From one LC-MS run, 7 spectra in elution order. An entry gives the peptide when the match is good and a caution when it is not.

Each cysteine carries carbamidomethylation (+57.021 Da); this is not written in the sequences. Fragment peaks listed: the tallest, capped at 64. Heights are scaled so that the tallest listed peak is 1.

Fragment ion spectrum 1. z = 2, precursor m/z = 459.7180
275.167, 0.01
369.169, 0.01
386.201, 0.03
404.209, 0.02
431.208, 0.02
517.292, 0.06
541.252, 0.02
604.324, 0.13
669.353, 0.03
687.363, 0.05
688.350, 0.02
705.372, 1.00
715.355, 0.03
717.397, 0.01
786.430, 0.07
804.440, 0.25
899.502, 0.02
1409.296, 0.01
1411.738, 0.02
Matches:
* VDTPMEAR - 45%
Fragment assignments: none made

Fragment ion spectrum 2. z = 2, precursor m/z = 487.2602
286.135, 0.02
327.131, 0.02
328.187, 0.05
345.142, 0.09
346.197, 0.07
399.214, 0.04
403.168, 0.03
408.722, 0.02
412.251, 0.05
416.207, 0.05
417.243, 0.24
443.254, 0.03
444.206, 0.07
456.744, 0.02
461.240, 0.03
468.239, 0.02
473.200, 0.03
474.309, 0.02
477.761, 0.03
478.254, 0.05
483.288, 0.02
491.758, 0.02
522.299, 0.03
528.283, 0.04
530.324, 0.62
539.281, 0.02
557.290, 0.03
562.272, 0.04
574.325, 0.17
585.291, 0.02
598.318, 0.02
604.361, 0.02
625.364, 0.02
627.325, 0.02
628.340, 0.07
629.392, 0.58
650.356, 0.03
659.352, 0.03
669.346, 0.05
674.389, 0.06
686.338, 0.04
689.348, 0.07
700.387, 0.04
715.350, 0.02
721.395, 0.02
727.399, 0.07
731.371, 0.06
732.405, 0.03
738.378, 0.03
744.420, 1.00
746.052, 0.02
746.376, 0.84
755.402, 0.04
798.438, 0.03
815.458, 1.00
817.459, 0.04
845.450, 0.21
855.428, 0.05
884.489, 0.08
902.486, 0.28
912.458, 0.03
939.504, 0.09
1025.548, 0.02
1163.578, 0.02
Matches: unknown

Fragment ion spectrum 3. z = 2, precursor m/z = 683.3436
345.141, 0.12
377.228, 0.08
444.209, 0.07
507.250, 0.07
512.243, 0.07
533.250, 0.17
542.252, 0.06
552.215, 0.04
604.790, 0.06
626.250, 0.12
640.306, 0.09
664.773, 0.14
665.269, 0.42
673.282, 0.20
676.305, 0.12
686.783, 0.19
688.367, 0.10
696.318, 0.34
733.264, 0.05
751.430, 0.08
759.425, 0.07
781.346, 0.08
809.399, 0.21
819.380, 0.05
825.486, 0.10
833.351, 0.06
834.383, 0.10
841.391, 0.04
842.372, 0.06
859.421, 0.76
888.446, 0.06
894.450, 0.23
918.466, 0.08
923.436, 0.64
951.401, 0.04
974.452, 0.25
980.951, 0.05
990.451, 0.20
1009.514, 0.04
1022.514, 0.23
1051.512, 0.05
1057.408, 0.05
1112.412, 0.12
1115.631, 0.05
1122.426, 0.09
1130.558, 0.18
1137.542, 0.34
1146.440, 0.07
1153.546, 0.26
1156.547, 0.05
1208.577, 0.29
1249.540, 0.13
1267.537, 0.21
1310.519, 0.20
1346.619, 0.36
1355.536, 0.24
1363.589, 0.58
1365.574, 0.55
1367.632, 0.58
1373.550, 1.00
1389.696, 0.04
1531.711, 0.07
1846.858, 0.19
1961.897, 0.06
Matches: not identified

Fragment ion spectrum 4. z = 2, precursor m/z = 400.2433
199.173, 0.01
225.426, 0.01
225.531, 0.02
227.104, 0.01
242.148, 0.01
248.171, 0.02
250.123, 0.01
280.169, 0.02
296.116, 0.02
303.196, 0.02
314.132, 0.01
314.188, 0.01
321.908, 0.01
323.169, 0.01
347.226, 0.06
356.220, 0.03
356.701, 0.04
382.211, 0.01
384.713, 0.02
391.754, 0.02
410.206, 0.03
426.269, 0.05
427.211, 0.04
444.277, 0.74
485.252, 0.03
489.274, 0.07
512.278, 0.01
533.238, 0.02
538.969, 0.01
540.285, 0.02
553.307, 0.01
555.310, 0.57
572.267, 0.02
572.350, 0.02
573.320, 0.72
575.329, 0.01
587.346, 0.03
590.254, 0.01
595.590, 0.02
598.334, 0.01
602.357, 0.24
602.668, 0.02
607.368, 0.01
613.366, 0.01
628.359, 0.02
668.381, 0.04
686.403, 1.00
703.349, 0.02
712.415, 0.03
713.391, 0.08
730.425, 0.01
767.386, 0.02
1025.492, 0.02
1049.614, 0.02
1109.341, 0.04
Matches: not identified

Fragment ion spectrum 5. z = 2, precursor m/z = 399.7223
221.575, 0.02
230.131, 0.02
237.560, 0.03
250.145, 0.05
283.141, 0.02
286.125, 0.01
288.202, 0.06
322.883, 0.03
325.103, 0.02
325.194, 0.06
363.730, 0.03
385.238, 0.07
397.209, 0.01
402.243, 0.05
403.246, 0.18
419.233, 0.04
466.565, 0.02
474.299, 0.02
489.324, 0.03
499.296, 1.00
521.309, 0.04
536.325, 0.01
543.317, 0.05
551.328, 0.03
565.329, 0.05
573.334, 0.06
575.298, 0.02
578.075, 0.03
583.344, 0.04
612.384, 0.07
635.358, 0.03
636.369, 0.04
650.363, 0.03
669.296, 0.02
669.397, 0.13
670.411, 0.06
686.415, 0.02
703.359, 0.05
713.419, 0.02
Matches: unknown

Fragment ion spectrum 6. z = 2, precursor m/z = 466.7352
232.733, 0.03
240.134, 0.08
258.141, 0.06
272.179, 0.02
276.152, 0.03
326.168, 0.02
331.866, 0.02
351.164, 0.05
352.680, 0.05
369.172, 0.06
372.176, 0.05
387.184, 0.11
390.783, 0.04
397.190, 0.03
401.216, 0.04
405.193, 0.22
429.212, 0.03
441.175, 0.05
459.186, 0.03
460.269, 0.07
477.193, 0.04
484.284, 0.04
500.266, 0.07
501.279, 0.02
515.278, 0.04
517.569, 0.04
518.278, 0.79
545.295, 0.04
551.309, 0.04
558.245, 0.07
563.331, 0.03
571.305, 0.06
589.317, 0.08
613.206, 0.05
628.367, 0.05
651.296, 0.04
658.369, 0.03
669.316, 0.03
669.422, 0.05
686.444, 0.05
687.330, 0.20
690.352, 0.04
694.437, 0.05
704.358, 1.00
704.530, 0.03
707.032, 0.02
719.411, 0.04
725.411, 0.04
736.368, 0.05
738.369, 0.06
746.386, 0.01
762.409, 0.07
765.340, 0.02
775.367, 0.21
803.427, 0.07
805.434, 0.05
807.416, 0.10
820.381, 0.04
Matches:
* EVWIEEK - 90%
Formula: C43H65N9O14 | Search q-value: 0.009 | From protein: Uncharacterized protein (PDIGIT_LOCUS10659, A0A9W4UJW8)
Fragment assignments: {"y2": 276.152, "y3": 405.193, "y4": 518.278, "y5": 704.358, "y5 2+": 352.680, "y6": 803.427, "y2-H2O": 258.141, "y3-H2O": 387.184, "y4-H2O": 500.266, "y5-NH3": 687.330, "int(IEE)": 372.176, "int(WIE)": 429.212}

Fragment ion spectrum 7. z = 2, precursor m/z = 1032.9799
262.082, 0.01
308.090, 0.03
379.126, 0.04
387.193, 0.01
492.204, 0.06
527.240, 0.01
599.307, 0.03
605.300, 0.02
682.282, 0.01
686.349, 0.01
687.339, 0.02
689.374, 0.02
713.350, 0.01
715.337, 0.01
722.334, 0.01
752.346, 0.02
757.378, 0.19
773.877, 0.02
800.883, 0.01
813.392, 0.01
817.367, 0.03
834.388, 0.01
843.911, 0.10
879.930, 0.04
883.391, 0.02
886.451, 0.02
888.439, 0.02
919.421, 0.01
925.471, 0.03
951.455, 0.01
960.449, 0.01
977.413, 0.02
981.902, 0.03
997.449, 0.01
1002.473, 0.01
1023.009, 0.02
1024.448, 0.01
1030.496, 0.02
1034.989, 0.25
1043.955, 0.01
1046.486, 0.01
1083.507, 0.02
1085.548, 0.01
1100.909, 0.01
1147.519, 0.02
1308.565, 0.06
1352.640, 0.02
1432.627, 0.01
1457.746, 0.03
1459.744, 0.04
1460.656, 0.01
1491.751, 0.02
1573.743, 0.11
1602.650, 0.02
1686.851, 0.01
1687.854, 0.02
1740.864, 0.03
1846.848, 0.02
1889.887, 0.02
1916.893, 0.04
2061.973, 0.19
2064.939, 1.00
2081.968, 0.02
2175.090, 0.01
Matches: no reliable match

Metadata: The sample comes from Periconia digitata. Proteomic data were generated to support genome annotation of the fungus Periconia digitata, grown in several liquid media. Mycelium proteins were extracted sequentially with different buffers and analysed by LC-MS/MS. Experimental condition: strain: Y3 (CNCM I-4278); material: mycelium. The digest was prepared with trypsin. MS instrument: timsTOF Pro.